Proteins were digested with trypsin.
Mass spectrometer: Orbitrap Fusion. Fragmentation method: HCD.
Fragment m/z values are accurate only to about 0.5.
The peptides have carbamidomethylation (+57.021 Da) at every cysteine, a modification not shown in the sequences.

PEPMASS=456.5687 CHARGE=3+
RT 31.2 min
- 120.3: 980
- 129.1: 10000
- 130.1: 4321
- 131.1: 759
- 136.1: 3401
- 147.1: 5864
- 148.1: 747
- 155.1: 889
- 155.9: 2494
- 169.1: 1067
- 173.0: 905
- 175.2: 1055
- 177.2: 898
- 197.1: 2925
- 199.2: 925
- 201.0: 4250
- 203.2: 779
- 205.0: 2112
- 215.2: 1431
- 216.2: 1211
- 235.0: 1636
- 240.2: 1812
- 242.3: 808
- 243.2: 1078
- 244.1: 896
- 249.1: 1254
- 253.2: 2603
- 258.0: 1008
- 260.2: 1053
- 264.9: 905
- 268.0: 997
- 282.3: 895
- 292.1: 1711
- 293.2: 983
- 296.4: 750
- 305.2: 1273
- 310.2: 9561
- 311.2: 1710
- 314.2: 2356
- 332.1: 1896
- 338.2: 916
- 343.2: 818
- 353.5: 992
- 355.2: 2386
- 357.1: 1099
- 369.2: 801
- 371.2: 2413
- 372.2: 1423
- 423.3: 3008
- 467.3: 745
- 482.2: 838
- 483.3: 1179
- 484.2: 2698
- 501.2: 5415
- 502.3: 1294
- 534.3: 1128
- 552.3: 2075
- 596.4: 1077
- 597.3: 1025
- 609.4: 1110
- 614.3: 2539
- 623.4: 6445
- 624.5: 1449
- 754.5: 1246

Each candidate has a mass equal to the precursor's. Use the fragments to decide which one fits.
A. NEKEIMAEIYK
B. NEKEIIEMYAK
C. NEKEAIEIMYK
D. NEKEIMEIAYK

The answer is A, NEKEIMAEIYK. The counts of b and y ions that match are 11 for A, 6 for B, 7 for C and 9 for D.

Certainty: secure, 99%
Matched peaks: 147.1 is y1 | 310.2 is y2 | 423.3 is y3 | 552.3 is y4 | 623.4 is y5 | 754.5 is y6 | 501.2 is b4 | 614.3 is b5 | 129.1 is y1-H2O | 534.3 is y4-H2O | 355.2 is b3-NH3 | 483.3 is b4-H2O | 484.2 is b4-NH3 | 136.1 is Imm-Y | 502.3 is b4 isotope | 624.5 is y5 isotope